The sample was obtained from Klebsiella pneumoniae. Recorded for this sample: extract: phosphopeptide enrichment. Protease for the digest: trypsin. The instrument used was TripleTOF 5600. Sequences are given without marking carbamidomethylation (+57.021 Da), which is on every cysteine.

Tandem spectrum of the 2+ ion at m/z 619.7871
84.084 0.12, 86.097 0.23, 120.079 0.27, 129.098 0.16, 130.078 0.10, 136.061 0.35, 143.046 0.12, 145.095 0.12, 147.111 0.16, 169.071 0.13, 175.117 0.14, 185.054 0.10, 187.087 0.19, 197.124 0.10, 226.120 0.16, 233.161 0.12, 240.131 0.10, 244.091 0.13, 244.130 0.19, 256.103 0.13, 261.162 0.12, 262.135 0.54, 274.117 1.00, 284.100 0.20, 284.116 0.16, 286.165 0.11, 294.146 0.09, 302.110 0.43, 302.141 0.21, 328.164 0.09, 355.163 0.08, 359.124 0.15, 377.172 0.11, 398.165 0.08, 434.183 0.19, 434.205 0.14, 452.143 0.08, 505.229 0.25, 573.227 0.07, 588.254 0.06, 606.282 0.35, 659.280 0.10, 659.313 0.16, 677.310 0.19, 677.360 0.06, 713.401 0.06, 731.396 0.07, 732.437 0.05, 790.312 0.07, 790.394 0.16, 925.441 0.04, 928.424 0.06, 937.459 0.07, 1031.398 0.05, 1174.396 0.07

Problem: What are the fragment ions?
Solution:
147.111  y(1) +K
262.135  y(2) +D
377.172  y(3) +D
434.183  y(4) +G
505.229  y(5) +A
606.282  y(6) +T
677.310  y(7) +A
790.394  y(8) +L
937.459  y(9) +F
302.110  b(2) +DW
244.130  y(2)-H2O
588.254  y(6)-H2O
284.100  b(2)-H2O
274.117  a(2)
244.091  int. AGD
261.162  int. FL
86.097  imm(L/I)
120.079  imm(F)

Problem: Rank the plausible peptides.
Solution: {"DWFLATAGDDK": 0.99}

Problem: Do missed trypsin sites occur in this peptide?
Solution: Missed sites: 0.

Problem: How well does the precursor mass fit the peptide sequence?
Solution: The calculated m/z is 619.7880, so the error is -1.5 ppm.

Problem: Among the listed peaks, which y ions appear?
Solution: y1, y2, y3, y4, y5, y6, y7, y8 and y9.

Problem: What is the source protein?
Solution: Glucose-6-phosphate isomerase (pgi, A6TGT4), residues 224 to 234.